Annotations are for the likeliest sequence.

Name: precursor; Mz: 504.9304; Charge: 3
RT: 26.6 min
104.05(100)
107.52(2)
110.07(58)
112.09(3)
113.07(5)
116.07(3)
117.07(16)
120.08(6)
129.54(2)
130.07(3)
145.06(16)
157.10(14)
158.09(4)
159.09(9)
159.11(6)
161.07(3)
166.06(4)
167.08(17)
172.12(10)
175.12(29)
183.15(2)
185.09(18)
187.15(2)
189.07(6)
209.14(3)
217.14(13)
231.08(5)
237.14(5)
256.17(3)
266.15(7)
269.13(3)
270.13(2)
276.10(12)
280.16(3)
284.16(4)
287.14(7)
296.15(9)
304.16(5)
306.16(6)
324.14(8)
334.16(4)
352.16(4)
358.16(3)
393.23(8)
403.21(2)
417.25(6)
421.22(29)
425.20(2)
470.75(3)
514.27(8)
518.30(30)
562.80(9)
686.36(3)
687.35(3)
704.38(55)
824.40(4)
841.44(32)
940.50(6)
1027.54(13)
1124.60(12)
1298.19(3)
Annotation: 104.05 -> imm(M); 110.07 -> imm(H); 112.09 -> imm(R-NH3); 117.07 -> a2; 145.06 -> b2; 157.10 -> internal PS-CO; 158.09 -> y1-NH3; 159.09 -> imm(W); 161.07 -> internal GM-CO; 167.08 -> internal PS-H2O; 175.12 -> y1; 185.09 -> internal PS; 189.07 -> internal GM; 209.14 -> internal VH-CO; 237.14 -> internal VH; 266.15 -> internal PSV-H2O; 276.10 -> b3; 284.16 -> internal PSV; 287.14 -> y2-NH3; 304.16 -> y2; 417.25 -> y3; 421.22 -> y6^2; 425.20 -> internal HWT; 470.75 -> y7^2; 514.27 -> y8^2; 518.30 -> y4; 562.80 -> y9^2; 686.36 -> y5-H2O; 687.35 -> y5-NH3; 704.38 -> y5; 824.40 -> y6-NH3; 841.44 -> y6; 1027.54 -> y8; 1124.60 -> y9
ID: SGMLPSVHWTIER
Est. probability: 99%
Mass error: +9.2 ppm
Intensity explained: 81%
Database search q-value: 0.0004
From protein: Succinate dehydrogenase flavoprotein subunit 4 SDH4 (CSKR_102019, A0A8T1MXC2)
Position in protein: 48-60
Organism: Clonorchis sinensis
Order not fixed by the main ion series: S1-G2

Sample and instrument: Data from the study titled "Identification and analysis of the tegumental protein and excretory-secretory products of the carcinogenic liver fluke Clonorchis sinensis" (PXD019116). The study covers Rattus norvegicus and Clonorchis sinensis. Conditions of this sample: time: adult stage. The proteins underwent trypsin digestion. For these measurements the instrument was LTQ Orbitrap Elite.